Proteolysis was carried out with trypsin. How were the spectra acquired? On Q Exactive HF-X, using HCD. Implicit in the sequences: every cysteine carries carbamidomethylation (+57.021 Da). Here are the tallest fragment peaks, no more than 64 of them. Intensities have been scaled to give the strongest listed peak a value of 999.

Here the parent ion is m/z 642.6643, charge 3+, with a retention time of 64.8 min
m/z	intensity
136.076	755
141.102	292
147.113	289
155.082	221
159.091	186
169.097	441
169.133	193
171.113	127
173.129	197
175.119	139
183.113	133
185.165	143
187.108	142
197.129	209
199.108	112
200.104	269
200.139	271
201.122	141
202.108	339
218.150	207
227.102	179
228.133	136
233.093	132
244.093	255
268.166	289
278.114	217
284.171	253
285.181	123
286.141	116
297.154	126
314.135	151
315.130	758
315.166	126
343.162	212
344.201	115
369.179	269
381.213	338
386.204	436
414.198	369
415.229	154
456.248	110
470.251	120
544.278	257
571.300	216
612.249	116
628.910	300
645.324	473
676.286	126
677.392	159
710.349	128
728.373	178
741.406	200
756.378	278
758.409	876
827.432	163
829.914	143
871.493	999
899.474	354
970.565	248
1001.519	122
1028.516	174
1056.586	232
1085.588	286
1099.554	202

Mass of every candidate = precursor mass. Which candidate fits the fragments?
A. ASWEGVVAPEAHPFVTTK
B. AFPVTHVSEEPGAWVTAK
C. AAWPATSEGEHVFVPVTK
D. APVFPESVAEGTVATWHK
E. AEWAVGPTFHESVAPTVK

Option D.

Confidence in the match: high, 99%
Assignments: 141.102 a2, 147.113 y1, 159.091 imm. W, 169.097 b2, 268.166 b3, 284.171 y2, 314.135 PES internal, 470.251 y3, 571.300 y4, 710.349 b7-H2O, 741.406 y6, 756.378 y14^2+, 827.432 b8, 829.914 y15^2+, 899.474 y8, 1028.516 y9, 1099.554 y10
Apparently also in the isolation window: AGADVILTYYAK (2+, m/z 642.85): 200.104 b3, 218.150 y2, 315.130 b4, 381.213 y3, 414.198 b5, 544.278 y4, 645.324 y5, 758.409 y6, 871.493 y7, 970.565 y8, 1085.588 y9